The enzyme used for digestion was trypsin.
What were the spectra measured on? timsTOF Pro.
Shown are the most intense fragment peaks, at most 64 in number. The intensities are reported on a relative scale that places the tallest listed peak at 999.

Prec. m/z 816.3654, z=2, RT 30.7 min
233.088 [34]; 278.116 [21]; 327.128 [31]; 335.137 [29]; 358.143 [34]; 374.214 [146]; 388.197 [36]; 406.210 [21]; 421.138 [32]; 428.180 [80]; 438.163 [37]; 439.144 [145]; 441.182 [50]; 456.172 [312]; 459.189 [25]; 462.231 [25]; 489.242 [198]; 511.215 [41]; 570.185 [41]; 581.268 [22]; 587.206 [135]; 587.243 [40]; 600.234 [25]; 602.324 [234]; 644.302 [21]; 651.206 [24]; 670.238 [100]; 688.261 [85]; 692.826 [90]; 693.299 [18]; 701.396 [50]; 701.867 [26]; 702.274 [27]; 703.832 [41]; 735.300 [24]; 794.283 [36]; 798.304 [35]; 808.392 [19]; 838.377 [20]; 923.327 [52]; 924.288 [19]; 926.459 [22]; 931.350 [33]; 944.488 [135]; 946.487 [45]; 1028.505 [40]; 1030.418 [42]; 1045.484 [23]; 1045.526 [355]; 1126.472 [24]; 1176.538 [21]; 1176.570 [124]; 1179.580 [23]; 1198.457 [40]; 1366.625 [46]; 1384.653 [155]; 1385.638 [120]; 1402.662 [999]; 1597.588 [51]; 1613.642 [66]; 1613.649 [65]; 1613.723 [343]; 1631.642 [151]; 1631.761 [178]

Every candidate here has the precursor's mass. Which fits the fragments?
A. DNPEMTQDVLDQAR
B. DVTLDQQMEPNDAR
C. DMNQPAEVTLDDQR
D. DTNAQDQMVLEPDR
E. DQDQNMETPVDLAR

A, that is, DNPEMTQDVLDQAR. Ion types: b and y; matched: 14 for A, 0 for B, 0 for C, 0 for D and 0 for E.

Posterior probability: 99%
What each peak is:
| m/z | ion |
|---|---|
| 1402.662 | y(12) |
| 1045.526 | y(9) |
| 456.172 | b(4) |
| 602.324 | y(5) |
| 489.242 | y(4) |
| 1384.653 | y(12)-H2O |
| 374.214 | y(3) |
| 439.144 | b(4)-NH3 |
| 587.206 | b(5) |
| 944.488 | y(8) |
| 1176.570 | y(10) |
| 1385.638 | y(12)-NH3 |
| 692.826 | y(12)-H2O++ |
| 688.261 | b(6) |
| 428.180 | a(4) |
| 701.396 | y(6) |
| 1030.418 | b(9) |
| 570.185 | b(5)-NH3 |
| 1028.505 | y(9)-NH3 |
| 438.163 | b(4)-H2O |
| 798.304 | b(7)-H2O |
| 358.143 | PEM internal |
| 931.350 | b(8) |
| 327.128 | b(3) |
| 702.274 | PEMTQD internal |
| 459.189 | PEMT internal |
| 1126.472 | b(10)-NH3 |
| 926.459 | y(8)-H2O |
| 644.302 | y(11)-H2O++ |